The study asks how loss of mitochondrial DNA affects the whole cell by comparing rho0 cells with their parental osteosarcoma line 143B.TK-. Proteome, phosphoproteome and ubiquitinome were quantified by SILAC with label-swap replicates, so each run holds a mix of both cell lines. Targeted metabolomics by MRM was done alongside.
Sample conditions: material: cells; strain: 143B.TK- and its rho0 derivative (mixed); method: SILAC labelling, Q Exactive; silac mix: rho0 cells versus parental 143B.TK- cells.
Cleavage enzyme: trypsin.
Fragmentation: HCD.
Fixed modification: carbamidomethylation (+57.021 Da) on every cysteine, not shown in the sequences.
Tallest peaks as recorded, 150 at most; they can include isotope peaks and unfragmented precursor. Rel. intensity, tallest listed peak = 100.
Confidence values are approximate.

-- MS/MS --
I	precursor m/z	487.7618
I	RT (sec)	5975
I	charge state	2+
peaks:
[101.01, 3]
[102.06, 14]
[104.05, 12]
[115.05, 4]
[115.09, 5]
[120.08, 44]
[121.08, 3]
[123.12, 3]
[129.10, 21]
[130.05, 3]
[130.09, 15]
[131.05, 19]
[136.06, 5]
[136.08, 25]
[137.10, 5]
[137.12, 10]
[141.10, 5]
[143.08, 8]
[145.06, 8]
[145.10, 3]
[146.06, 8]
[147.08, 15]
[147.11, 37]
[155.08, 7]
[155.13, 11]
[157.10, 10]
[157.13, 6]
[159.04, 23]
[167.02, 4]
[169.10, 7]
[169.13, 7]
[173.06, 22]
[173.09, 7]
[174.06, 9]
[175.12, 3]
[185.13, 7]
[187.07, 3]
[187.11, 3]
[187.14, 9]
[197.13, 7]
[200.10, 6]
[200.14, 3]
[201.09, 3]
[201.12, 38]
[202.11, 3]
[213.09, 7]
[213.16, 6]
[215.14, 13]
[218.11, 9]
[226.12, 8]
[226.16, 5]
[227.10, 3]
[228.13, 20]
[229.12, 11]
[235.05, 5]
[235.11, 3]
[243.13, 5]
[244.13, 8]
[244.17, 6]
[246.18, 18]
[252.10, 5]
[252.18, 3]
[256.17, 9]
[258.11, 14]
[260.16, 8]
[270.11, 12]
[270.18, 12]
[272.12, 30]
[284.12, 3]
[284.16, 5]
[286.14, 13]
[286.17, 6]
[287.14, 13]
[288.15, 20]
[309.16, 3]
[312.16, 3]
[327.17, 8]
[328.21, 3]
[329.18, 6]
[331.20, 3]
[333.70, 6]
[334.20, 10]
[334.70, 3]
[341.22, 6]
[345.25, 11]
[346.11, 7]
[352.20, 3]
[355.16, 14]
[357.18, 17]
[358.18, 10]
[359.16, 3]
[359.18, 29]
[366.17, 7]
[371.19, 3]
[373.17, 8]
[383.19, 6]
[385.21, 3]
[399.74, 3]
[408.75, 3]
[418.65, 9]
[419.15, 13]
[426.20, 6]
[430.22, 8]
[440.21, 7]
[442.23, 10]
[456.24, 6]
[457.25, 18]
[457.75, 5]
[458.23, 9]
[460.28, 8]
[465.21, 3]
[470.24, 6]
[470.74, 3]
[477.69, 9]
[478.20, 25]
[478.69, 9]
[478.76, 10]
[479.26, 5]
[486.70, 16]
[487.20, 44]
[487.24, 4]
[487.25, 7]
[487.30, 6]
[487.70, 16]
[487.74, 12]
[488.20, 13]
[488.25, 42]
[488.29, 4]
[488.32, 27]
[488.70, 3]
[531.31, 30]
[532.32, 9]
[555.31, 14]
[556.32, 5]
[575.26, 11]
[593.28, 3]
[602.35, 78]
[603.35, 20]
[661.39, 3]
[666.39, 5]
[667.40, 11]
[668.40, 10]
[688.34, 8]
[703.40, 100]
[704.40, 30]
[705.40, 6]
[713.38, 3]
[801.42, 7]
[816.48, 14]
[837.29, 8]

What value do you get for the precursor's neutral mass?
Using (m/z − 1.00728) × 2, the mass is 973.509 Da.

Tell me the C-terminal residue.
The residue is lysine (K).

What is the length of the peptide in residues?
9 amino acid residues.

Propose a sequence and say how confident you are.
[+43.0058]-DLTAADVVK
Match confidence: 0.99

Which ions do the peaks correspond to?
ion	m/z
y1-H2O	129.10
y1-NH3	130.09
a1	131.05
y1	147.11
b1	159.04
a2	244.13
y2	246.18
internal AAD	258.11
b2	272.12
internal ADV	286.14
y3	345.25
y7++	352.20
b3-H2O	355.16
internal AADV	357.18
internal TAAD	359.16
b3	373.17
internal ADVV	385.21
y8-H2O++	399.74
y8++	408.75
b4-H2O	426.20
y4	460.28
parent-H2O++	478.76
parent-H2O++ iso1	479.26
y5	531.31
y5 iso1	532.32
y6	602.35
y6 iso1	603.35
y7	703.40
y7 iso1	704.40
y7 iso2	705.40
y8	816.48

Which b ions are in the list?
b1, b2 and b3.

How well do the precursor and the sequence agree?
Calc. m/z 487.7613, error +1.0 ppm.